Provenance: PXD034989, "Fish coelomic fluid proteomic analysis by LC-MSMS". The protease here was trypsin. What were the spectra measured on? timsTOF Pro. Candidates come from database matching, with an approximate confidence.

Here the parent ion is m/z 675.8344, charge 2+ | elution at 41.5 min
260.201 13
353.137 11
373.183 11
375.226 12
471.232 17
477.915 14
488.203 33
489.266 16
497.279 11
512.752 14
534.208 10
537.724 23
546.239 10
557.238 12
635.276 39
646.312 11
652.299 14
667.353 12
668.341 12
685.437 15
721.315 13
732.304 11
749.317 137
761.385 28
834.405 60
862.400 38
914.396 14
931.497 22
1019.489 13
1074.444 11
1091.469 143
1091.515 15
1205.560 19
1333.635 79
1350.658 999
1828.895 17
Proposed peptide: RDTDFNINDLK (confidence 99%)
Modifications: none
Chemical formula: C57H91N17O21
Theoretical neutral mass: 1349.6575 Da
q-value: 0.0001
Protein: Serotransferrin (LOC113115492, A0A6P6R004)
Residues: 108-118
Observed mass: 1349.654 Da
Residues whose order the peaks leave open: R1-T3, L10-K11
Identified fragments:
373.183 → b3
375.226 → y3
488.203 → b4
489.266 → y4
537.724 → b9-NH3²⁺
546.239 → b9²⁺
635.276 → b5
749.317 → b6
834.405 → a7
862.400 → b7
1074.444 → b9-NH3
1091.469 → b9
1350.658 → precursor